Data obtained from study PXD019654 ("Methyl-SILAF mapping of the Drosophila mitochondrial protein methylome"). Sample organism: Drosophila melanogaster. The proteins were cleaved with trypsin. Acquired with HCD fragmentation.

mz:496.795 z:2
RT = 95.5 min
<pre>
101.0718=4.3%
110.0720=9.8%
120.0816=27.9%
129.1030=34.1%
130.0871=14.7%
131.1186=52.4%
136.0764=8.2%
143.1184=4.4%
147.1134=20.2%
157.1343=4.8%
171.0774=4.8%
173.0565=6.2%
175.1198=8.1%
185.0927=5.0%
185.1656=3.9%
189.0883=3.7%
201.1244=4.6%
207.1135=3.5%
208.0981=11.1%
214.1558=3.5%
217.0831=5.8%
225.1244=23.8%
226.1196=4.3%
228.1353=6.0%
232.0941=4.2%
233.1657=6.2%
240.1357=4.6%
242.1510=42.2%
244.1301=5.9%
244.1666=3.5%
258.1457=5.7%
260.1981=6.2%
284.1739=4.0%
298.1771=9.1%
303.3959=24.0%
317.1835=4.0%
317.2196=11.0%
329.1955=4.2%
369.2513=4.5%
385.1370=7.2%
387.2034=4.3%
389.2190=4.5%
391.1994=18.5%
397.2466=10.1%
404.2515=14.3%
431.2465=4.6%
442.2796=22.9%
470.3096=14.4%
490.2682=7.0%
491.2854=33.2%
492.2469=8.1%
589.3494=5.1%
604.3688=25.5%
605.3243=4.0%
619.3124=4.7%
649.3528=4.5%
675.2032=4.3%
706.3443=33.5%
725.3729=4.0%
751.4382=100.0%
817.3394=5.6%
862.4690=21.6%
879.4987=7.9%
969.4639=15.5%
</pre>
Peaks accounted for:
| m/z | ion |
|---|---|
| 751.4382 | y(7) |
| 242.1510 | b(2) |
| 129.1030 | y(1)-H2O |
| 491.2854 | y(5) |
| 120.0816 | imm F |
| 604.3688 | y(6) |
| 225.1244 | b(2)-NH3 |
| 862.4690 | y(8)-NH3 |
| 147.1134 | y(1) |
| 130.0871 | y(1)-NH3 |
| 879.4987 | y(8) |
| 258.1457 | IGS internal |
| 201.1244 | SL internal |
| 431.2465 | y(8)-H2O(2+) |
| 240.1357 | IGS-H2O internal |
| 389.2190 | b(3) |
| 101.0718 | imm Q |
| 214.1558 | a(2) |
Likeliest peptide: LQFIGSLSK
Reliability: confident, 98%
Other possibilities: nothing close
Modifications: none
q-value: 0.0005
Observed mass: 991.575 Da
Order not fixed by the main ion series: G5-S8